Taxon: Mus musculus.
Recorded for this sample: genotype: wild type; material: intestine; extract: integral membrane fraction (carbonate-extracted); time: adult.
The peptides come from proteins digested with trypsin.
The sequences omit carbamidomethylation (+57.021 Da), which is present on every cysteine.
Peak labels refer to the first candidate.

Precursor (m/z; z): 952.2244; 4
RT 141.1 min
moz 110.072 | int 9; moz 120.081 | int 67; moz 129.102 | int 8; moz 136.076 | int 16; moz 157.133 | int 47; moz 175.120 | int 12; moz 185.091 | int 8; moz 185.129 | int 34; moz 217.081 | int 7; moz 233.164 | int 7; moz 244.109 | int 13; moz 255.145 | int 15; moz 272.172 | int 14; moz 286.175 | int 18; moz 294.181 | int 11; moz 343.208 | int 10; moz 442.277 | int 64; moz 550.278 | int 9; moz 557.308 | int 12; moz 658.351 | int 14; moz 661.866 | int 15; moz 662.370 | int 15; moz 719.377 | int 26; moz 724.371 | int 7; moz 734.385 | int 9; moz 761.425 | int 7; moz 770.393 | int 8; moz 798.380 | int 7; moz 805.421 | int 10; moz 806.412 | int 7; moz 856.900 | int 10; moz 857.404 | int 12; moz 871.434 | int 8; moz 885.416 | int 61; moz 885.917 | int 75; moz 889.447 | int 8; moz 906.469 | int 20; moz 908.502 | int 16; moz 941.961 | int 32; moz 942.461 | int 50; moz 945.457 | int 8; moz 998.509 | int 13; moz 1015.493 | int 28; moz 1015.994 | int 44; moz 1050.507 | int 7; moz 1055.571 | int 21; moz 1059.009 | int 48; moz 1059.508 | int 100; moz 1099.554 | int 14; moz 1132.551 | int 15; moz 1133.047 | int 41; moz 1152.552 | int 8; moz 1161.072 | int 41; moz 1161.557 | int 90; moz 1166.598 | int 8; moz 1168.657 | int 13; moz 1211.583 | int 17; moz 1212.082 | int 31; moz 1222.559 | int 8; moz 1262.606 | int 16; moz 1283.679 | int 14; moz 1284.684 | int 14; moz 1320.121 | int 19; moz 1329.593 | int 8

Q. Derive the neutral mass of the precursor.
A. The expression (m/z − 1.00728) × 4 evaluates to 3804.868 Da.

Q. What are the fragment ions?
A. 175.120 (y1 +R), 272.172 (y2 +P), 343.208 (y3 +A), 442.277 (y4 +V), 557.308 (y5 +D), 658.351 (y6 +T), 805.421 (y7 +F), 906.469 (y8 +T), 661.866 (y11++ +RFL), 719.377 (y12++ +D), 856.900 (y14++ +CD), 885.416 (y15++ +G), 941.961 (y16++ +L), 1015.493 (y17++ +F), 1059.009 (y18++ +S), 1132.551 (y19++ +F), 1161.072 (y20++ +G), 1211.583 (y21++ +T), 185.129 (b2 +AI), 286.175 (b3 +T), 761.425 (b7), 908.502 (b8 +F), 1055.571 (b9 +F), 1168.657 (b10 +L), 1283.679 (b11 +D), 255.145 (y2-NH3), 889.447 (y8-NH3), 1050.507 (y18-NH3++), 1152.552 (y20-NH3++), 734.385 (b13-H2O++), 157.133 (a2), 217.081 (int. DT), 110.072 (immonium H), 120.081 (immonium F), 662.370 (y11++ M+1), 857.404 (y14++ M+1), 885.917 (y15++ M+1), 942.461 (y16++ M+1), 1015.994 (y17++ M+1), 1059.508 (y18++ M+1), 1212.082 (y21++ M+1), 1284.684 (b11 M+1)

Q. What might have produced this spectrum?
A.
1. AITPLHQFFLDTTGFSFLGCDDRFLTFTDVAPR - 0.99

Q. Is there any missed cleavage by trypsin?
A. Yes, 1; the enzyme did not cut after R23.

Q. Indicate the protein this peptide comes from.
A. Diamine oxidase [copper-containing] (Aoc1, Q8JZQ5), residues 158 to 190.

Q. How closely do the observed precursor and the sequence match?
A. Calculated m/z: 952.2225; error: +2.0 ppm.

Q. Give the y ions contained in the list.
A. y1, y2, y3, y4, y5, y6, y7, y8, y11, y12, y14, y15, y16, y17, y18, y19, y20 and y21.